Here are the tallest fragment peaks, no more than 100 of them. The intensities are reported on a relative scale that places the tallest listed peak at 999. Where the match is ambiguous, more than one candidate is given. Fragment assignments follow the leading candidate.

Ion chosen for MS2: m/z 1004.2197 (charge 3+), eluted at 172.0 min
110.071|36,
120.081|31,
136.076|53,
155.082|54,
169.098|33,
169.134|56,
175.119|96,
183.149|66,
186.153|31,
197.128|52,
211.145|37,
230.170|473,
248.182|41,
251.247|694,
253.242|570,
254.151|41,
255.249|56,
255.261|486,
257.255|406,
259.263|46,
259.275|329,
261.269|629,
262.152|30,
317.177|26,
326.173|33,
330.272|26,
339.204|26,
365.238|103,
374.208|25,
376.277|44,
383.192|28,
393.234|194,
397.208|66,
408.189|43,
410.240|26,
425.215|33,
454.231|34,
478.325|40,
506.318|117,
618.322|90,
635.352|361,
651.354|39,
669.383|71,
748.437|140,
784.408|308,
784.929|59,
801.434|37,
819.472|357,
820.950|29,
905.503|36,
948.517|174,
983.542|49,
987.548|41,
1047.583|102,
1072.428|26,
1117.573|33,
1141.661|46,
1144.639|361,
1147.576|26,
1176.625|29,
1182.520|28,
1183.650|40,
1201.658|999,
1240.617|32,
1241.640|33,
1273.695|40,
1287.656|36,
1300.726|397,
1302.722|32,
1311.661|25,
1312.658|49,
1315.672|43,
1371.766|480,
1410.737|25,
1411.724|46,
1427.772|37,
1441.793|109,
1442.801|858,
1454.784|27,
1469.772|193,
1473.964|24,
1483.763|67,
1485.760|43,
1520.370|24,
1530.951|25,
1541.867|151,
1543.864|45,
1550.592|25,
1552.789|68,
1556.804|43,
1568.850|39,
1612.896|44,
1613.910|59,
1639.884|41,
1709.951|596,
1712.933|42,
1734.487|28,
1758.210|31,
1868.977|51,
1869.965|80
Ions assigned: 136.076 = imm Y, 155.082 = int(GP), 169.098 = int(PA), 169.134 = int(PV-CO), 175.119 = y1+, 183.149 = int(LP-CO), 197.128 = int(PV), 211.145 = int(LP), 230.170 = tag ion, 254.151 = int(VGP), 262.152 = y2+, 326.173 = int(PVE), 339.204 = int(PAVA), 365.238 = a1+, 374.208 = int(PIY), 383.192 = int(GPVE), 393.234 = b1+, 397.208 = int(PVEA), 408.189 = y3-NH3+, 410.240 = y7++, 425.215 = y3+, 478.325 = a2+, 506.318 = b2+, 618.322 = y5-NH3+, 635.352 = y5+, 651.354 = b6++, 669.383 = b3+, 748.437 = y6+, 784.408 = b4+, 784.929 = b9++, 819.472 = y7+, 905.503 = b12++, 948.517 = y8+, 1047.583 = y9+, 1141.661 = b5+, 1144.639 = y10+, 1183.650 = y11-H2O+, 1201.658 = y11+, 1300.726 = y12+, 1371.766 = y13+, 1441.793 = a8+, 1442.801 = y14+, 1469.772 = b8+, 1541.867 = y15+, 1568.850 = b9+, 1612.896 = y16+, 1613.910 = y16+ iso1, 1639.884 = b10+, 1709.951 = y17+
Peptide call: [TMT6plex]-YLYDK[TMT6plex]C[Carbamidomethyl]PAVAAVGPVEALPIYSR
Certainty: confident, 99%
Modifications: a TMT 6/10/11-plex tag on the N-terminus, a TMT 6/10/11-plex tag on K5 and carbamidomethylation on C6
Monoisotopic mass: 3009.6403 Da
Bonds covered: 21 of 22
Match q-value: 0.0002
Protein match: Cadherin EGF LAG seven-pass G-type receptor 1 (MGAL_10B058960, A0A8B6F1B6)
Position in protein: 3161-3183
Order not fixed by the main ion series: P19-I20

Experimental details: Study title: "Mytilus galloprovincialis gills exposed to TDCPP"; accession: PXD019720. The sample under study is from Mytilus galloprovincialis. Conditions of this sample: run type: fraction series; material: gills; mixed conditions: control, solvent control (acetone) and TDCPP 10 µg/L at 7 and 28 days; extract: high pH reversed-phase peptide fraction; fraction: fraction 7. The protease used was trypsin. The peptides were measured on LTQ Orbitrap Elite.